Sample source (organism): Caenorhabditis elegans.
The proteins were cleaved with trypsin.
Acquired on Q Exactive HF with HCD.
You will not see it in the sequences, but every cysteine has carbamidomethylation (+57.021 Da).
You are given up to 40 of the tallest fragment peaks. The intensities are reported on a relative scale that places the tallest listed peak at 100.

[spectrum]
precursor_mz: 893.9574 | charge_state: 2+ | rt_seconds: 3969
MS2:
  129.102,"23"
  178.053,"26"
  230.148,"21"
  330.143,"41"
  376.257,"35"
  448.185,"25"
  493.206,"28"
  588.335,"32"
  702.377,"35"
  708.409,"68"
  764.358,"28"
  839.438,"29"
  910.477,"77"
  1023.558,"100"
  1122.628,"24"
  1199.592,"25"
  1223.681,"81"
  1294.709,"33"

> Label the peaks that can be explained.
376.257 (y3 +TKK), 588.335 (y5 +PD), 702.377 (y6 +N), 839.438 (y7 +H), 910.477 (y8 +A), 1023.558 (y9 +I), 1122.628 (y10 +V), 1223.681 (y11 +T), 1294.709 (y12 +A), 330.143 (b4), 493.206 (b5 +Y), 764.358 (b8 +ATV), 1199.592 (b12), 129.102 (y1-H2O), 230.148 (int. TK)

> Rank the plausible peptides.
ASGNYATVIAHNPDTKK
Confidence: 99%

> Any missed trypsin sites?
1 (after K16).

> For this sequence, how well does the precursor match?
That is an error of -0.4 ppm, since the calculated m/z is 893.9578.

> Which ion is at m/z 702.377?
The annotation at m/z 702.377 is y6, which stands for the last 6 residues (NPDTKK), charge 1+.